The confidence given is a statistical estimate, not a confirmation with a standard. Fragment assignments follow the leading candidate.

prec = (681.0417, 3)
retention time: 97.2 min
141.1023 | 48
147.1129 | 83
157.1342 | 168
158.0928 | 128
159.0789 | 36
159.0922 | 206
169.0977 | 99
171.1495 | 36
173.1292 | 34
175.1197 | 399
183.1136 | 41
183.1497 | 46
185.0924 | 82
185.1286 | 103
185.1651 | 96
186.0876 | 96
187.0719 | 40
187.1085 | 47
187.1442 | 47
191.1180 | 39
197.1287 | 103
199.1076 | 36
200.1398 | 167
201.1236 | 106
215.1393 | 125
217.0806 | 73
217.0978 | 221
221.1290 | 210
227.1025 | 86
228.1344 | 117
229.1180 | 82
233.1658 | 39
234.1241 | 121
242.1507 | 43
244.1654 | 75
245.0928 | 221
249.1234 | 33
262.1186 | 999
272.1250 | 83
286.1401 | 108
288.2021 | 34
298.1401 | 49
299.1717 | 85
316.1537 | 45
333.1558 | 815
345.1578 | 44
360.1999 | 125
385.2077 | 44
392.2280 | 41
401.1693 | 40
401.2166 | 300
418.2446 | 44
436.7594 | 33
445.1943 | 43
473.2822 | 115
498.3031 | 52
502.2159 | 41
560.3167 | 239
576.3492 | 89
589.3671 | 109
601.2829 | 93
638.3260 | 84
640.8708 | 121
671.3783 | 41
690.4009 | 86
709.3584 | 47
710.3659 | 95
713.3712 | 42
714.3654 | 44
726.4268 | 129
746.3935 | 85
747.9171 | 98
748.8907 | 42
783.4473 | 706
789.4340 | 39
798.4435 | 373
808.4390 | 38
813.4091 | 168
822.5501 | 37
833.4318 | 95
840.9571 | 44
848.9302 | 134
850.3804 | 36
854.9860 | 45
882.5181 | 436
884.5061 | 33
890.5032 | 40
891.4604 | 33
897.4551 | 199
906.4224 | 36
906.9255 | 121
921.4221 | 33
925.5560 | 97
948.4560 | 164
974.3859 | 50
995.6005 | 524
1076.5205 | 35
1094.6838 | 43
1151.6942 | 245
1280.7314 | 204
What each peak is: {"175.1197": "y1 +R", "288.2021": "y2 +I", "589.3671": "y5 +STL", "726.4268": "y6 +H", "783.4473": "y7 +G", "392.2280": "y7^2", "882.5181": "y8 +V", "995.6005": "y9 +L", "498.3031": "y9^2", "1151.6942": "y11 +GV", "576.3492": "y11^2", "1280.7314": "y12 +E", "640.8708": "y12^2", "690.4009": "y13^2 +V", "747.9171": "y14^2 +D", "798.4435": "y15^2 +T", "854.9860": "y16^2 +I", "890.5032": "y17^2 +A", "262.1186": "b2 +FN", "333.1558": "b3 +A", "158.0928": "y1-NH3", "789.4340": "y15-H2O^2", "245.0928": "b2-NH3", "234.1241": "a2", "157.1342": "int. AI-CO", "185.1286": "int. AI", "186.0876": "int. NA", "187.0719": "int. EG", "187.1442": "int. IT-CO", "197.1287": "int. IT-H2O", "201.1236": "int. VE-CO", "215.1393": "int. IT", "217.0806": "int. TD", "229.1180": "int. VE", "286.1401": "int. VEG", "299.1717": "int. NAI", "385.2077": "int. VEGV", "401.1693": "int. DVEG", "445.1943": "int. TDVE"}
Suggested sequence: FNAITDVEGVLVGHSTLIR
Match confidence: high
Mods: none
Formula: C91H149N25O28
Calculated monoisotopic mass: 2040.1004 Da
Precursor mass error: +1.4 ppm
Intensity explained: 59%
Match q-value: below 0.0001
Protein: D-aminopeptidase (dmpA, Q1D4Z9)
Location: 29-47
Organism: Myxococcus xanthus
Order taken from the database: F1-N2, G9-V10, S15-L17

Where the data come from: Origin (species): Myxococcus xanthus DK 1622. Recorded for this sample: strain: DK1622 derivative. Digestion protease: trypsin. Instrument = Q Exactive.